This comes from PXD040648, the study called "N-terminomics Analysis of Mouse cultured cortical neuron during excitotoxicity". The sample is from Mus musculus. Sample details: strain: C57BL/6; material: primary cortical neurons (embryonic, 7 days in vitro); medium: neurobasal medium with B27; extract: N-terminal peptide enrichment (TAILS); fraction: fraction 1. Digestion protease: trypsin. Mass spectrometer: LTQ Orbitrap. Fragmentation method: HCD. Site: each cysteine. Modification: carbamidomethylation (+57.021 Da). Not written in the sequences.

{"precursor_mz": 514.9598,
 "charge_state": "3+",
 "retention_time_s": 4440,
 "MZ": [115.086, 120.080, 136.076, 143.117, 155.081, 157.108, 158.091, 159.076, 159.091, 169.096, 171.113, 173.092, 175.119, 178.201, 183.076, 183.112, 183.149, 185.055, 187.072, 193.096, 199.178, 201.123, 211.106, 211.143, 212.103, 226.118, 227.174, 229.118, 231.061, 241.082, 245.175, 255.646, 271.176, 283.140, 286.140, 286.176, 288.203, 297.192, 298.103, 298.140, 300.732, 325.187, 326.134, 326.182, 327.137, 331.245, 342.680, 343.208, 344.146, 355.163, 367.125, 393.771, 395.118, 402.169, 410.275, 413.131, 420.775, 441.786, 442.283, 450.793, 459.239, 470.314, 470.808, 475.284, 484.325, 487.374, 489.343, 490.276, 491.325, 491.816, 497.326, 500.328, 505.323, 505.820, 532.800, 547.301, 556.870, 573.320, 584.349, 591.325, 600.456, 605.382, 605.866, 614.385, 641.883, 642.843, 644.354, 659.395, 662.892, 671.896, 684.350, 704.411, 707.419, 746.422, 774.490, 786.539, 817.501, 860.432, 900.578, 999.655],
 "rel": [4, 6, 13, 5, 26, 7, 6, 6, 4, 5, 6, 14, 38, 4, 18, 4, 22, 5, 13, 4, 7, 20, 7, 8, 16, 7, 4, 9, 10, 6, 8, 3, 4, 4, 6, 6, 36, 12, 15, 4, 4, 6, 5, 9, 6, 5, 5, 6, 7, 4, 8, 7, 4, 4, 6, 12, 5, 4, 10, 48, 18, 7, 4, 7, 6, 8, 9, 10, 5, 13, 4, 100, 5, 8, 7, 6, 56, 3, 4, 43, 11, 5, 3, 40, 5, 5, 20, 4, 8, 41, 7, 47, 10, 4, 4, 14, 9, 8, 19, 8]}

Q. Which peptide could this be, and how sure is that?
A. EADDIVNWLK[+28.0313]K[+28.0313]R, probability 0.90

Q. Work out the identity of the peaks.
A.
157.108 → y1-H2O
158.091 → y1-NH3
159.076 → internal AD-CO
159.091 → immonium W
173.092 → a2
175.119 → y1
183.076 → b2-H2O
187.072 → internal AD
201.123 → internal DI-CO
229.118 → internal DI
231.061 → internal DD
298.103 → b3-H2O
300.732 → y4++
331.245 → y2
344.146 → internal DDI
393.771 → y5++
413.131 → b4-H2O
442.283 → y6-NH3++
450.793 → y6++
487.374 → y3
491.816 → y7-NH3++
500.328 → y7++
556.870 → y8++
600.456 → y4
605.382 → y9-H2O++
605.866 → y9-NH3++
614.385 → y9++
662.892 → y10-H2O++
671.896 → y10++
707.419 → y11++
786.539 → y5
900.578 → y6
999.655 → y7